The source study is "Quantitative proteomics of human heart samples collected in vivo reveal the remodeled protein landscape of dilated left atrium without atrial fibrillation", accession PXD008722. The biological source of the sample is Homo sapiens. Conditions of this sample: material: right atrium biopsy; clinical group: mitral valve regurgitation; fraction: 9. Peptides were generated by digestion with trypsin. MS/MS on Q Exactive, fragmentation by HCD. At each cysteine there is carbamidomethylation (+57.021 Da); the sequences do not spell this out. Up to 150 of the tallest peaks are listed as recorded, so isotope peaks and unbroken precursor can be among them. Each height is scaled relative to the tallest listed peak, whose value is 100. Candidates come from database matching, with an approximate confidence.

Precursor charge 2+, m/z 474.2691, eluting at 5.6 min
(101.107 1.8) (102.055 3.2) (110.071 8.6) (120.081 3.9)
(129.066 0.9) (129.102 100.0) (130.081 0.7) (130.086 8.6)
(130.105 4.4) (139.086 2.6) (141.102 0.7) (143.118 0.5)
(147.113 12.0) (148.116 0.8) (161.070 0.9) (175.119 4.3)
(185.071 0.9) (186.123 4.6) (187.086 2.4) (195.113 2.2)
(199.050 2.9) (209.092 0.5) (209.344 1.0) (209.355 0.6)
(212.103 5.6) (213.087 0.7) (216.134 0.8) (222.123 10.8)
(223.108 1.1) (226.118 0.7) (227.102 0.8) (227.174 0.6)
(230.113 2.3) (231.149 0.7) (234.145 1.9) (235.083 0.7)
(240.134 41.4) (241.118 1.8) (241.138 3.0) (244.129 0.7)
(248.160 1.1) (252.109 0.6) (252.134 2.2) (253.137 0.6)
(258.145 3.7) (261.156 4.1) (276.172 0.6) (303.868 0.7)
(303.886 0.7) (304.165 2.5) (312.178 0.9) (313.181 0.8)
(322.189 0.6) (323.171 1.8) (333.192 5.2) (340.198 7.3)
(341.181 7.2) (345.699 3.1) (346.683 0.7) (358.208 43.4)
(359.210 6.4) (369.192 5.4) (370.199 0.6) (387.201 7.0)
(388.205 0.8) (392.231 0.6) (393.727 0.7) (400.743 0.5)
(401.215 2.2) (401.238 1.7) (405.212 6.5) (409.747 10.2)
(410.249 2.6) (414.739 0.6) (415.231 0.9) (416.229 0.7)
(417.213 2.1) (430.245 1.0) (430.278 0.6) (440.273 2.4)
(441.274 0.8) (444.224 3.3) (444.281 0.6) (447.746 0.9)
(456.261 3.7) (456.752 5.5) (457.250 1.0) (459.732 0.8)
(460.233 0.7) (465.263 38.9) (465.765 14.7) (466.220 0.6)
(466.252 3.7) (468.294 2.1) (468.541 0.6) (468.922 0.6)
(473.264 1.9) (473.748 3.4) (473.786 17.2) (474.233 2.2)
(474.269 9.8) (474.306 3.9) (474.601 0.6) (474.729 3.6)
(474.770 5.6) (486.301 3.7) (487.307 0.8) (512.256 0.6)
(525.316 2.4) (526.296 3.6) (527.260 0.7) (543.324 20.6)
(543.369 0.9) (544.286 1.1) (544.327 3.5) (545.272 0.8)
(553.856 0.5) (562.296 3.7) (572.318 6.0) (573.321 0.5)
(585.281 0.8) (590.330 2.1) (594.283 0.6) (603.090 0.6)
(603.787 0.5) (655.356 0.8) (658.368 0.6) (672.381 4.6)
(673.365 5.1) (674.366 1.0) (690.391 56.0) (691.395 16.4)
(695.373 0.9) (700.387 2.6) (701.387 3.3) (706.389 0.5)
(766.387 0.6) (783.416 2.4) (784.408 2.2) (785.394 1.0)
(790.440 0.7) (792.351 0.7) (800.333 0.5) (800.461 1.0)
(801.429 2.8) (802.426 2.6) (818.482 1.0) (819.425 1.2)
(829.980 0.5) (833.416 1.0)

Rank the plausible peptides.
1. EKFGKPNK (very high, 99%)

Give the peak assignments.
* 101.107 = imm. K
* 102.055 = a1
* 120.081 = imm. F
* 129.102 = y1-H2O
* 130.086 = y1-NH3
* 130.105 = y1-H2O isotope
* 147.113 = y1
* 148.116 = y1 isotope
* 186.123 = internal GK
* 212.103 = internal PN
* 223.108 = b4-NH3 2+
* 240.134 = b2-H2O
* 241.118 = b2-NH3
* 241.138 = b2-H2O isotope
* 244.129 = y2-NH3
* 258.145 = b2
* 261.156 = y2
* 276.172 = internal KF
* 333.192 = internal KFG
* 340.198 = y3-H2O
* 341.181 = y3-NH3
* 345.699 = y6 2+
* 358.208 = y3
* 359.210 = y3 isotope
* 387.201 = b3-H2O
* 388.205 = b3-H2O isotope
* 401.215 = b7 2+
* 401.238 = y7-NH3 2+
* 405.212 = b3
* 409.747 = y7 2+
* 410.249 = y7 2+ isotope
* 430.245 = internal FGKP
* 444.224 = b4-H2O
* 465.263 = precursor-H2O 2+
* 465.765 = precursor-H2O 2+ isotope
* 468.294 = y4-H2O
* 474.269 = precursor 2+
* 486.301 = y4
* 487.307 = y4 isotope
* 526.296 = y5-NH3
* 543.324 = y5
* 544.327 = y5 isotope
* 572.318 = b5-H2O
* 573.321 = b5-H2O isotope
* 590.330 = b5
* 673.365 = y6-NH3
* 674.366 = y6-NH3 isotope
* 690.391 = y6
* 691.395 = y6 isotope
* 783.416 = b7-H2O
* 801.429 = b7
* 802.426 = b7 isotope
* 818.482 = y7

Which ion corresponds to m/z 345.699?
m/z 345.699 is assigned as y6 2+, that is, the last 6 residues (FGKPNK), charge 2+.

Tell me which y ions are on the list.
y1, y2, y3, y4, y5, y6 and y7.